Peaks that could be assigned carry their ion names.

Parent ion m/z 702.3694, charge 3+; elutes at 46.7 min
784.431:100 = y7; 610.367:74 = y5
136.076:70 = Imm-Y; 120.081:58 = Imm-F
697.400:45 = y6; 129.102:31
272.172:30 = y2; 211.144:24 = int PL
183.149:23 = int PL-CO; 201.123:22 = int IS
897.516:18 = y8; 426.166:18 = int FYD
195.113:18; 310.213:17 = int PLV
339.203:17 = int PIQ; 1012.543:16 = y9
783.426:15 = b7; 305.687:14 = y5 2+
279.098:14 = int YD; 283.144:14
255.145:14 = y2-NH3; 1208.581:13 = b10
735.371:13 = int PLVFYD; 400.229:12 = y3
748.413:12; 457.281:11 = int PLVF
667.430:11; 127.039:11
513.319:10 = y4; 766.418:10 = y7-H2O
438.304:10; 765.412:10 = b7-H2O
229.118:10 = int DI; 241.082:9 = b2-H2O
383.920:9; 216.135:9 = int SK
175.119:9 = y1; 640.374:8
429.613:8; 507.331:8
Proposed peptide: (+42.01)-TDSKPLVFYDISSPIQPR 0.99
Modifications: acetylation on the N-terminus; Theoretical neutral mass: 2104.0841 Da; Precursor mass error: +1.1 ppm; Explained intensity: 83%; Bonds covered: 10 of 17; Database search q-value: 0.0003; Order not fixed by the main ion series: T1-V7, F8-Y9

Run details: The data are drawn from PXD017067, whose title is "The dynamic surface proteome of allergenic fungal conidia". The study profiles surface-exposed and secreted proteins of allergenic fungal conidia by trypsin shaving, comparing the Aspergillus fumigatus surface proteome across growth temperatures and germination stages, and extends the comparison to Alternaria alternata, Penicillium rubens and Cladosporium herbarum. Sample conditions: organism: Alternaria alternata; material: resting conidia. The peptides come from proteins digested with trypsin. Acquisition instrument: Q Exactive.